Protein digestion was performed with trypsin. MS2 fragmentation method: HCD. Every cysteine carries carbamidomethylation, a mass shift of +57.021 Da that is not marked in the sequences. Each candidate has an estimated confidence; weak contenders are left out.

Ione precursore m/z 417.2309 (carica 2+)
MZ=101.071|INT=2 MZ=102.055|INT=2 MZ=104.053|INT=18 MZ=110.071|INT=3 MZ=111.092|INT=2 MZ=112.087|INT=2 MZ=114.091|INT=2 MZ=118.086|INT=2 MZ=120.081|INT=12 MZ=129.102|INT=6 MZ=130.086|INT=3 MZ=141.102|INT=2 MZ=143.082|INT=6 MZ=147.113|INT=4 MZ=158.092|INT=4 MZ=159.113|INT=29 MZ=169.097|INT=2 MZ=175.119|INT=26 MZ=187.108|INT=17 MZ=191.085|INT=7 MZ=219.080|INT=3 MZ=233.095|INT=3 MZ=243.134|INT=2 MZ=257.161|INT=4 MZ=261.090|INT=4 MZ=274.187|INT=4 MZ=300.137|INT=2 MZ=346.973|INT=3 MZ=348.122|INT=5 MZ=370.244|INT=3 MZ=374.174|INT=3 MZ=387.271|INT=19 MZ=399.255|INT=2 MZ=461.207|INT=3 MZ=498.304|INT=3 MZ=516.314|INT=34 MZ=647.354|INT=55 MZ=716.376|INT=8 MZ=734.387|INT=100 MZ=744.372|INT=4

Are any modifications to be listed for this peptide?
Negative.

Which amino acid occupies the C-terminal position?
Arginine (R)

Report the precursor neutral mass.
832.447 Da, the result of (m/z minus 1.00728) times 2.

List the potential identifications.
* VSMELVR - 99%

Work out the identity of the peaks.
mz,ion
102.055,immonium E
104.053,immonium M
112.087,immonium R-NH3
158.092,y1-NH3
159.113,a2
169.097,b2-H2O
175.119,y1
187.108,b2
191.085,int SM-CO
219.080,int SM
233.095,int ME-CO
243.134,int EL
257.161,y2-NH3
261.090,int ME
274.187,y2
300.137,b3-H2O
348.122,int SME
370.244,y3-NH3
374.174,int MEL
387.271,y3
461.207,int SMEL
498.304,y4-H2O
516.314,y4
647.354,y5
716.376,y6-H2O
734.387,y6

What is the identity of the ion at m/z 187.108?
The annotation at m/z 187.108 is b2, which stands for the first 2 residues (VS), charge 1+.

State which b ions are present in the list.
b2.